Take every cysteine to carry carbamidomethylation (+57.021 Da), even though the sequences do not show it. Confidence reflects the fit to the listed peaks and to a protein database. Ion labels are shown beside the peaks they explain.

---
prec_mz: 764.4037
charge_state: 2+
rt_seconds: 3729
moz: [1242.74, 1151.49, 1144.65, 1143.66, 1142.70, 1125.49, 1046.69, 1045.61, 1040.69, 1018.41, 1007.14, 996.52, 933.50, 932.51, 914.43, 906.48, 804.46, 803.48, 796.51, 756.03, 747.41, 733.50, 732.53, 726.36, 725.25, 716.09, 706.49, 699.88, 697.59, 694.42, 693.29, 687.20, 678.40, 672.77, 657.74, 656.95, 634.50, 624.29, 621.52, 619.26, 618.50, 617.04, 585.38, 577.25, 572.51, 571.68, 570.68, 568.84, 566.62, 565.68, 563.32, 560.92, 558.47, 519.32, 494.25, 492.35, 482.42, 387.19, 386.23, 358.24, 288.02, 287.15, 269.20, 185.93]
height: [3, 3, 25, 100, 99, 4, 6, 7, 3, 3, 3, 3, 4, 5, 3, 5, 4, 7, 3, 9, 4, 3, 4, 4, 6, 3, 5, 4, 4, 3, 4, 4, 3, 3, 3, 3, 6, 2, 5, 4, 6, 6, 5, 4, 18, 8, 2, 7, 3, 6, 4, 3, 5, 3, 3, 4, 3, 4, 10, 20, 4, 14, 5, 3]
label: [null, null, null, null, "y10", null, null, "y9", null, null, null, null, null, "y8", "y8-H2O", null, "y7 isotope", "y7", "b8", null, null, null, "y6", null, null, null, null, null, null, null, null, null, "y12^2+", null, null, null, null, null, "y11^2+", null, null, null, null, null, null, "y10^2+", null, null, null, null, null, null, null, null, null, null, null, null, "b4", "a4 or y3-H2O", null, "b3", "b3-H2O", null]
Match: ATNVPLEAINEQTK
Estimated probability: 99%
Close rivals: nothing close
Molecular formula: C65H110N18O24
Precursor mass error: -0.8 ppm
Explained intensity: 37%
Backbone bonds with an ion: 7 of 13
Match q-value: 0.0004
Source protein: Eukaryotic translation initiation factor 5B (EIF5B, O60841)
Taxon: Homo sapiens
Neutral mass: 1526.793 Da
Termini: one end was not made by the enzyme

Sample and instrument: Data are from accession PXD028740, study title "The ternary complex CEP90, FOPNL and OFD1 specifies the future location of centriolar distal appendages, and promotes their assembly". The sample was prepared from Homo sapiens. Cleaved with trypsin. Fragment spectra were generated by CID and measured on Orbitrap Fusion. Fragments were measured at unit resolution, so match them within 0.5 m/z.